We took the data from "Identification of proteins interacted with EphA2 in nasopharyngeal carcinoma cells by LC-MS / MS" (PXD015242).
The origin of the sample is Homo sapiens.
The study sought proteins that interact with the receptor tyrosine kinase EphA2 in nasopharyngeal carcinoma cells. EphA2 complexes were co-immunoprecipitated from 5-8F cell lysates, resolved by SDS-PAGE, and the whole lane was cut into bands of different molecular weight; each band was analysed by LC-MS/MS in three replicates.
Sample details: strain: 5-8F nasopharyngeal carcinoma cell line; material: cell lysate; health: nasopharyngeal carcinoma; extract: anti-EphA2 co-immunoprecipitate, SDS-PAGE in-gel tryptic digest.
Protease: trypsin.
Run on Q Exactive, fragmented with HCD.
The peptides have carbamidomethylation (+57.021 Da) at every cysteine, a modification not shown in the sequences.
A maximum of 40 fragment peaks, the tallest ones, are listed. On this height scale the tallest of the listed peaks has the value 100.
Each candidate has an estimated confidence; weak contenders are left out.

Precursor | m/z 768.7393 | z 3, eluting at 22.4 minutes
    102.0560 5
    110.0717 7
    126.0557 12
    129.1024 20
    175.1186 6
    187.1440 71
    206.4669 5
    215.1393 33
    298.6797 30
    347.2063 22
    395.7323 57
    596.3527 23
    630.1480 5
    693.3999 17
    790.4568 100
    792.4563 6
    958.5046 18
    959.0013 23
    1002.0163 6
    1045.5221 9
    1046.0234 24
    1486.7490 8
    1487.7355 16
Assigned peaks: 215.14 is b2, 596.35 is b6, 298.68 is b6++, 693.40 is b7, 347.21 is b7++, 129.10 is y1-H2O, 187.14 is a2, 102.06 is immonium E
Best candidate: TLARPGPEPAPATDERDRVQK
Probability correct: 60%
Close rivals: something else 40%